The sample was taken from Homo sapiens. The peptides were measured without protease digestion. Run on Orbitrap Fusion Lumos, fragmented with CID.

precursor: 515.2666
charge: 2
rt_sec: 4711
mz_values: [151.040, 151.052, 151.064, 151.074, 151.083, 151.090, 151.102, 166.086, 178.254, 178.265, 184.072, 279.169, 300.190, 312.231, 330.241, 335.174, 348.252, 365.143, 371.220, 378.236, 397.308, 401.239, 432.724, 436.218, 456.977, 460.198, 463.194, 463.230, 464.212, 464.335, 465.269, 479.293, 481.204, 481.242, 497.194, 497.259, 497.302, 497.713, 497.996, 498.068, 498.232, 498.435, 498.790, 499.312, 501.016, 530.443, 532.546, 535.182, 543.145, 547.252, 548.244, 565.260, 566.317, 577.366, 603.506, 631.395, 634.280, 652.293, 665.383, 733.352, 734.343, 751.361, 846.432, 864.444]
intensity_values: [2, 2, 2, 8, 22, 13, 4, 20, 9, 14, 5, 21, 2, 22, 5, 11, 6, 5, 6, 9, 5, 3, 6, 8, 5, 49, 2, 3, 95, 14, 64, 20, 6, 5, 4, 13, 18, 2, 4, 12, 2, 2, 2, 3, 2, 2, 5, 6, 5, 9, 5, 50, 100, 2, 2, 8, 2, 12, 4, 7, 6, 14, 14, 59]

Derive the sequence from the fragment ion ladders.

The precursor appears at m/z 515.2666 with charge 2+; its neutral mass is 1028.519 Da.

Series: y; read from: C-terminus; start: water plus a proton (19.018):
y1 166.086: +147.068 = F
y2 279.169: +113.083 = L/I
y3 378.236: +99.067 = V
y4 465.269: +87.033 = S
y5 566.317: +101.048 = T
y6 665.383: +99.066 = V
From the end of the y ladder to the whole peptide (MH+): 364.14 = an open gap

b series, read from the N-terminus, starting from a proton (1.007):
b ion 365.143: +364.136 = an open gap
b ion 464.212: +99.069 = V
b ion 565.260: +101.048 = T
b ion 652.293: +87.033 = S
b ion 751.361: +99.068 = V
b ion 864.444: +113.083 = L/I
From the last b ion to the whole peptide (MH+ - H2O): 147.07 = F

From these steps alone: <gap 364.136>VTSVLF. Each L may be isoleucine.

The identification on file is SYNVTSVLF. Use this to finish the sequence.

364.136: SYN, 364.138 by calculation
Peptide mass: 1028.518 Da (calculated).

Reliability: 99%
Fragment ions:
166.086 → y(1)
279.169 → y(2)
300.190 → internal SVL
365.143 → b(3)
378.236 → y(3)
401.239 → internal TSVL
436.218 → a(4)
464.212 → b(4)
465.269 → y(4)
547.252 → b(5)-H2O
565.260 → b(5)
566.317 → y(5)
634.280 → b(6)-H2O
652.293 → b(6)
665.383 → y(6)
733.352 → b(7)-H2O
751.361 → b(7)
846.432 → b(8)-H2O
864.444 → b(8)